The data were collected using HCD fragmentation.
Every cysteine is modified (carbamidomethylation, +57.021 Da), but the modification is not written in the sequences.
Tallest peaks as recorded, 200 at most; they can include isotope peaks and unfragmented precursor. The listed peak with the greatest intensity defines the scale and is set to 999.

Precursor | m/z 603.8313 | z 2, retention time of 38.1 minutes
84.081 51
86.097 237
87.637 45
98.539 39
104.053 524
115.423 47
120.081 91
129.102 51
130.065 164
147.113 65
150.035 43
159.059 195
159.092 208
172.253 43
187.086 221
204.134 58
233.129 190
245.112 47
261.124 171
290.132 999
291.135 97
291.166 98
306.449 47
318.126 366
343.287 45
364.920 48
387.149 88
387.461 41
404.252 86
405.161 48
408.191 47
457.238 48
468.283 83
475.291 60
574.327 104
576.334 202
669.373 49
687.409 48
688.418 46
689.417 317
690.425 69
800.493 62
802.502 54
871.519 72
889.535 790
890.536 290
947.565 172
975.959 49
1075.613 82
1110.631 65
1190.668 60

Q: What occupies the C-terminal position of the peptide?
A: Lysine, written K.

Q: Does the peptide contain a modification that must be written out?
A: Modifications to report: none.

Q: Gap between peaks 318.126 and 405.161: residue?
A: Gap: 87.035 | Match: serine (S) | Residue mass: 87.032

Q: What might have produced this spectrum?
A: MWSLLTALSGK
Conf.: 99%

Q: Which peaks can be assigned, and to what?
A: 290.132 a2, 889.535 y9, 104.053 M immonium, 318.126 b2, 689.417 y7, 890.536 y9 M+1, 86.097 L/I immonium, 159.092 W immonium, 576.334 y6, 291.166 y3, 291.135 a2 M+1, 387.149 b3-H2O, 404.252 y4, 1075.613 y10, 871.519 y9-H2O, 690.425 y7 M+1, 147.113 y1, 475.291 y5, 204.134 y2, 802.502 y8, 129.102 y1-H2O, 84.081 K-NH3 immonium, 405.161 b3

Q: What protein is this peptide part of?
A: Condensin complex subunit 2 (NCAPH, Q15003), residues 651 to 661.

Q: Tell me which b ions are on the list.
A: b2 and b3.